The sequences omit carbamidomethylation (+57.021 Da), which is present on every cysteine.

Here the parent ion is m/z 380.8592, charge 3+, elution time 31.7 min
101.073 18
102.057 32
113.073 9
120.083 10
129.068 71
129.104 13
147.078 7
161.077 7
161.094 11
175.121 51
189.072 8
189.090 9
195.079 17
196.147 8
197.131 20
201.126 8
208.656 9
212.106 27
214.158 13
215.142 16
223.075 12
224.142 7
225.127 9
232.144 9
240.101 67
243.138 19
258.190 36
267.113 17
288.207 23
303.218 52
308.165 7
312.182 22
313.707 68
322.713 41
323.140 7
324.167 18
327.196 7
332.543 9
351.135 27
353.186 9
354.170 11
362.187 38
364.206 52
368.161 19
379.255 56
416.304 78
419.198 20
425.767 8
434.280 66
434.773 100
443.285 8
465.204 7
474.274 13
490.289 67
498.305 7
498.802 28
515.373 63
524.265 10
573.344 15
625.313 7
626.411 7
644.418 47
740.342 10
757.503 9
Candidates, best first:
  LGMVDTPDHR (likely)
Assignments: y1 at 175.121, y2 at 312.182, y4 at 524.265, y5 at 625.313, y6 at 740.342

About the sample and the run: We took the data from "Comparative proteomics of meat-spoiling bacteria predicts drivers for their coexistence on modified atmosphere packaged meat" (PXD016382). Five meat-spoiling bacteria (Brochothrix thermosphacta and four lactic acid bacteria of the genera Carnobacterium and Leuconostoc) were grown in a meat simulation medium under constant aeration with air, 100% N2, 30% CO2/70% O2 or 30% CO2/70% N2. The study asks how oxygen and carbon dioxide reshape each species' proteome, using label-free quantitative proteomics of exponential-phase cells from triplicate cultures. Proteolysis: trypsin. Instrument: Q Exactive HF-X, HCD.